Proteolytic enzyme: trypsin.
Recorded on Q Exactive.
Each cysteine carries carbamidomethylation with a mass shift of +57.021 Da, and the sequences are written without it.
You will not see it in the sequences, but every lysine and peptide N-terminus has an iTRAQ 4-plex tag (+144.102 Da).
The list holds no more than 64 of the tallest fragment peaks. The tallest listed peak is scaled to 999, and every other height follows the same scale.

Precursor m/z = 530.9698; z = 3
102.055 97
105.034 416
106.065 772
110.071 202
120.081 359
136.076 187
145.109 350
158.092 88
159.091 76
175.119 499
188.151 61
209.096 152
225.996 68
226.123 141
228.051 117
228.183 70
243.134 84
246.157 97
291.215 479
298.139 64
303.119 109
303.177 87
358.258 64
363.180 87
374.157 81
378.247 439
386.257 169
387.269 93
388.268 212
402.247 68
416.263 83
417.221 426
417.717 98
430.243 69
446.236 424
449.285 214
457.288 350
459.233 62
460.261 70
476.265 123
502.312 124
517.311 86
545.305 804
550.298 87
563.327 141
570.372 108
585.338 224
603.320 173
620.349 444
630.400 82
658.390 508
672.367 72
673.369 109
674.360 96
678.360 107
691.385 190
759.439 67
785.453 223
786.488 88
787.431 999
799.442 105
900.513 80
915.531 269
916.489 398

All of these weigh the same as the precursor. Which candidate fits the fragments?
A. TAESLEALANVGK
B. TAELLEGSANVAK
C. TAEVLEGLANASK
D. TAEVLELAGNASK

Result: D, TAEVLELAGNASK. Matched b and y ions: 4 for A, 5 for B, 10 for C and 13 for D.

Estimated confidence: almost certain, 99%
Fragment ions:
291.215  y1
378.247  y2
449.285  y3
563.327  y4
620.349  y5
691.385  y6
673.369  y12 2+
246.157  b1
446.236  b3
545.305  b4
658.390  b5
787.431  b6
900.513  b7
603.320  y5-NH3
674.360  y6-NH3
916.489  y8-NH3
517.311  a4
759.439  a6
243.134  int LE
102.055  E immonium
145.109  tag ion